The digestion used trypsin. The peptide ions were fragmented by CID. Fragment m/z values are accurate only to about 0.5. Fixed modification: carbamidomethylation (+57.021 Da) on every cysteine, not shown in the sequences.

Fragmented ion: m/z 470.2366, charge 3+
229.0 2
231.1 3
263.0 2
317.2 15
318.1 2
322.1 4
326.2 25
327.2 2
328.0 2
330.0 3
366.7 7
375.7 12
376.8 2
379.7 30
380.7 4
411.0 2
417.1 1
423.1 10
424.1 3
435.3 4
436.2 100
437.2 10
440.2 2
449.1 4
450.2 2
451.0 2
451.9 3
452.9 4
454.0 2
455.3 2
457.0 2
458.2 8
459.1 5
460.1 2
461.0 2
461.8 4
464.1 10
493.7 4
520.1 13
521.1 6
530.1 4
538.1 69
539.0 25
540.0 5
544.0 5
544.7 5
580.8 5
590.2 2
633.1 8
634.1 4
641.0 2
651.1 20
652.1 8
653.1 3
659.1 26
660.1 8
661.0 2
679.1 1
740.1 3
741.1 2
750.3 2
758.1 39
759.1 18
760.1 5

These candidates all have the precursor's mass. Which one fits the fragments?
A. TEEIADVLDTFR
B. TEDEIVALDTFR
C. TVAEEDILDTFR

Candidate A. Count of matched b and y ions: 12 for A, 9 for B and 8 for C.

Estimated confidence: very strong
Peak assignments:
322.1	y2
423.1	y3
538.1	y4
651.1	y5
326.2	y5++
375.7	y6++
231.1	b2
659.1	b6
758.1	b7
379.7	b7++
436.2	b8++
520.1	y4-H2O
633.1	y5-H2O
464.1	prec-H2O+++
424.1	y3 iso1
539.0	y4 iso1
634.1	y5-H2O iso1
652.1	y5 iso1
660.1	b6 iso1
759.1	b7 iso1